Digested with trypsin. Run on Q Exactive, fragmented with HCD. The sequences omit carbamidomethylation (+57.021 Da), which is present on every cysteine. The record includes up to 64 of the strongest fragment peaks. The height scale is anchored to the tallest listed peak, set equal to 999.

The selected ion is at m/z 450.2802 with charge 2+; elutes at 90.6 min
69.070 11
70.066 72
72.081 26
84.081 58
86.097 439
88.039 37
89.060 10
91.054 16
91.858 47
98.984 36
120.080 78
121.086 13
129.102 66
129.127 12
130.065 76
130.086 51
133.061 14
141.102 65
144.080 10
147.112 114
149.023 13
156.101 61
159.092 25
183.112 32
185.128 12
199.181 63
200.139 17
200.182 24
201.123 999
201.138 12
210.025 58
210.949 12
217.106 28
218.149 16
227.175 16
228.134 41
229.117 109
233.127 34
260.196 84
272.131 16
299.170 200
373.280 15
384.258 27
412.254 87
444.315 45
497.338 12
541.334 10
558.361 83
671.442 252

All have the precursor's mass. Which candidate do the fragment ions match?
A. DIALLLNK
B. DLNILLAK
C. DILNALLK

Candidate C. Matched b and y ion counts: 3 for A, 5 for B and 7 for C.

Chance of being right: 0.99
Peak assignments:
y(1) +K: 147.112
y(2) +L: 260.196
y(3) +L: 373.280
y(4) +A: 444.315
y(5) +N: 558.361
y(6) +L: 671.442
b(2) +DI: 229.117
y(1)-H2O: 129.102
y(1)-NH3: 130.086
y(5)-NH3: 541.334
y(7)-NH3^2: 384.258
a(1): 88.039
a(2): 201.123
internal AL: 185.128
internal IL-CO: 199.181
internal LN-CO: 200.139
internal IL: 227.175
internal LN: 228.134
internal LNA: 299.170
internal ILNA: 412.254
imm. K-NH3: 84.081
imm. L/I: 86.097